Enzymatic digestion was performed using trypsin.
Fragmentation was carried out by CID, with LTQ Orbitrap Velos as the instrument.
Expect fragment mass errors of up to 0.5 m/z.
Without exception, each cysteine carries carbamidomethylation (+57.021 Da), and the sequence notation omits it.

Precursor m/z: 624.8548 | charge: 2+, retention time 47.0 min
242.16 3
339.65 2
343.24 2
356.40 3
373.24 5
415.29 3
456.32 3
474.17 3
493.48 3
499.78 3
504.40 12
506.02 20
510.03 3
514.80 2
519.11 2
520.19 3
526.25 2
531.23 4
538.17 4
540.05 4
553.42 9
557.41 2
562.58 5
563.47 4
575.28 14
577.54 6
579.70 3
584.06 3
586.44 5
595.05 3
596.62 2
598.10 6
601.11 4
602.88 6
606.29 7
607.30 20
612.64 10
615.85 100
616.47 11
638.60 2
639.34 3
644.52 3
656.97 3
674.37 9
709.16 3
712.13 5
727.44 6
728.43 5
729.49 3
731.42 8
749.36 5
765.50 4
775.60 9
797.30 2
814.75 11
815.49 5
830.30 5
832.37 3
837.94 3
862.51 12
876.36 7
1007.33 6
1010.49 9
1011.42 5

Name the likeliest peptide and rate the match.
1. QLMTTVAPLFK - 99%

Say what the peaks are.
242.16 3 b2+
339.65 2 unassigned
343.24 2 unassigned
356.40 3 unassigned
373.24 5 b3+
415.29 3 unassigned
456.32 3 b4-H2O+
474.17 3 b4+
493.48 3 unassigned
499.78 3 unassigned
504.40 12 y4+ or y9++
506.02 20 unassigned
510.03 3 unassigned
514.80 2 unassigned
519.11 2 unassigned
520.19 3 unassigned
526.25 2 unassigned
531.23 4 unassigned
538.17 4 unassigned
540.05 4 unassigned
553.42 9 unassigned
557.41 2 unassigned
562.58 5 unassigned
563.47 4 unassigned
575.28 14 y5+ or b5+
577.54 6 unassigned
579.70 3 unassigned
584.06 3 unassigned
586.44 5 unassigned
595.05 3 unassigned
596.62 2 unassigned
598.10 6 unassigned
601.11 4 unassigned
602.88 6 unassigned
606.29 7 unassigned
607.30 20 unassigned
612.64 10 unassigned
615.85 100 precursor-H2O++
616.47 11 unassigned
638.60 2 unassigned
639.34 3 unassigned
644.52 3 unassigned
656.97 3 unassigned
674.37 9 y6+ or b6+
709.16 3 unassigned
712.13 5 unassigned
727.44 6 b7-H2O+
728.43 5 unassigned
729.49 3 unassigned
731.42 8 unassigned
749.36 5 unassigned
765.50 4 unassigned
775.60 9 y7+
797.30 2 unassigned
814.75 11 unassigned
815.49 5 unassigned
830.30 5 unassigned
832.37 3 unassigned
837.94 3 unassigned
862.51 12 unassigned
876.36 7 unassigned
1007.33 6 unassigned
1010.49 9 unassigned
1011.42 5 unassigned

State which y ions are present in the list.
y7.

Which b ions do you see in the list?
b2, b3 and b4.